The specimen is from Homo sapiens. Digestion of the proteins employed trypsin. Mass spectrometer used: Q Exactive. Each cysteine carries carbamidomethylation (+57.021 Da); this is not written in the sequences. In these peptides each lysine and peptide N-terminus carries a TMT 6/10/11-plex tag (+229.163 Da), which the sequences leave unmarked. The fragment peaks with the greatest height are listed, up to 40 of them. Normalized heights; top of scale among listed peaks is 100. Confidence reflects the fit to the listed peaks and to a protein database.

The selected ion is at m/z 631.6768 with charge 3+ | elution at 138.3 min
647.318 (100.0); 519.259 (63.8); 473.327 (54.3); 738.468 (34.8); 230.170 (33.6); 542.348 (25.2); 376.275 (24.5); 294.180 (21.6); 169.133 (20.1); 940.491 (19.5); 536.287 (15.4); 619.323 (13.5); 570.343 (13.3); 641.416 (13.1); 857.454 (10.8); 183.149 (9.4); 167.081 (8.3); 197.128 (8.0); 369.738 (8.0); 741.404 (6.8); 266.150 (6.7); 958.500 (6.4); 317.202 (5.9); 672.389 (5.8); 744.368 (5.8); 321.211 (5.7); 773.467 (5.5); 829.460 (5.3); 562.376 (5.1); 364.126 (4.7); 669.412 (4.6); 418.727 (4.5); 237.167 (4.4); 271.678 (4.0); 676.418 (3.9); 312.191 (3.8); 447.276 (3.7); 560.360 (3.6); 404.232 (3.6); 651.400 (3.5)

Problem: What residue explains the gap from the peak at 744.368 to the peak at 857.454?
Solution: It works out to 113.086, which fits leucine or isoleucine (L/I) (residue mass 113.084).

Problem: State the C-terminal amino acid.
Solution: The residue is lysine (K).

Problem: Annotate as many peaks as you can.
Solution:
ion	m/z
y1	376.275
y2	473.327
y2²⁺	237.167
y5²⁺	418.727
b1	317.202
b2	404.232
b3	519.259
b4	647.318
b5	744.368
b6	857.454
b7	958.500
y3-H3PO4	542.348
y3-H3PO4²⁺	271.678
y4-H3PO4	641.416
y4-H3PO4²⁺	321.211
y5-H3PO4	738.468
y5-H3PO4²⁺	369.738
b7-H2O	940.491
a4	619.323
a6	829.460
internal VP-CO	169.133
internal VP	197.128
internal PLT-H2O	294.180
internal PLT	312.191
internal PVS[Phospho]	364.126
tag ion	230.170

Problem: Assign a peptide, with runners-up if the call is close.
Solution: SSDQPLTVPVS[Phospho]PK (confidence 99%)